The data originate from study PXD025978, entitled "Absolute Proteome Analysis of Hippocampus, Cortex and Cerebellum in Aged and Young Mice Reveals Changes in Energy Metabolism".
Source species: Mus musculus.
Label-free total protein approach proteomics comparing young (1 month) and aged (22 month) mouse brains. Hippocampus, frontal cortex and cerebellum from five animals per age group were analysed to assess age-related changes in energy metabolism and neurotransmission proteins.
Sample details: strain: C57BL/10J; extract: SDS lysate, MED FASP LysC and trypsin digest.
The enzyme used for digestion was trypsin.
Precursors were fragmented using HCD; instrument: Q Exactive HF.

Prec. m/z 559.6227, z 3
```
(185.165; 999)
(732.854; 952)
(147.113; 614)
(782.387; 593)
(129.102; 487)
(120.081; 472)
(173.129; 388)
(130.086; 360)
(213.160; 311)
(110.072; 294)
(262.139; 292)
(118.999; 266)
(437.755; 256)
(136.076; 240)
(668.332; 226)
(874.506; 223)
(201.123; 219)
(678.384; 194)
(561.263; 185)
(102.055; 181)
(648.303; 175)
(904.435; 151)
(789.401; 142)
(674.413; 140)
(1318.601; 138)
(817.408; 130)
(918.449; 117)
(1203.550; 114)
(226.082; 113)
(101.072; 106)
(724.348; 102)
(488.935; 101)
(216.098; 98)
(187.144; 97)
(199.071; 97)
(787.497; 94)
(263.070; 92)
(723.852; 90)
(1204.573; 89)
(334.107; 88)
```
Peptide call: IVEGRPMFVSPCVDK [confident]
Chemical formula: C74H121N19O21S2
Calculated mass: 1675.8426 Da
Error: +2.2 ppm
Share of listed intensity explained: 58%
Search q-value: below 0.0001
Source protein: Spliceosome associated factor 3, U4/U6 recycling protein (Sart3, Q9JLI8)
Position in protein: 769-783
Protein's organism: Mus musculus
Measured neutral mass: 1675.846 Da
Order not shown by the fragments: G4-V9, S10-V13
Ions assigned:
y1	147.113
y2	262.139
y6	648.303
y12++	668.332
y13++	732.854
y14++	782.387
b2	213.160
y1-H2O	129.102
y1-NH3	130.086
y13-H2O++	723.852
a2	185.165
E immonium	102.055
F immonium	120.081
y13-H2O++ M+1	724.348